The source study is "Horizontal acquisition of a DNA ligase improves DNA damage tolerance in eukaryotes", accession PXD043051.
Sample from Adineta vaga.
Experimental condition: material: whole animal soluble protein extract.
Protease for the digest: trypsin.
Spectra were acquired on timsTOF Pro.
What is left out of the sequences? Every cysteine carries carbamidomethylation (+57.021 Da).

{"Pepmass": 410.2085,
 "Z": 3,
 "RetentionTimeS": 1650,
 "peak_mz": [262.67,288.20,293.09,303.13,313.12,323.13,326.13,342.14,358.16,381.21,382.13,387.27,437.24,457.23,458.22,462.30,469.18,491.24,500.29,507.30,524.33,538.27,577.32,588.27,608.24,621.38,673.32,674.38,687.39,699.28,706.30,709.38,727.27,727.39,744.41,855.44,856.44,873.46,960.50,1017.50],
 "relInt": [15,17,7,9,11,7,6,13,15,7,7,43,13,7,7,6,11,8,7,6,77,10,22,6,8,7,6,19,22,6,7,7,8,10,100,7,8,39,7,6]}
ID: PGGGSEGYHVLR (prob. 0.99)
Modified residues: none
Mass error: +3.3 ppm
Share of listed intensity explained: 61%
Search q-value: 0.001
Observed mass: 1227.604 Da
Cleavage: one end was not made by the enzyme
Interpreted peaks:
744.41  y6
524.33  y4
387.27  y3
873.46  y7
687.39  y5
288.20  y2
262.67  y4^2
437.24  y7^2
727.39  y6-17
856.44  y7-17
855.44  y7-18
960.50  y8
507.30  y4-17
1017.50  y9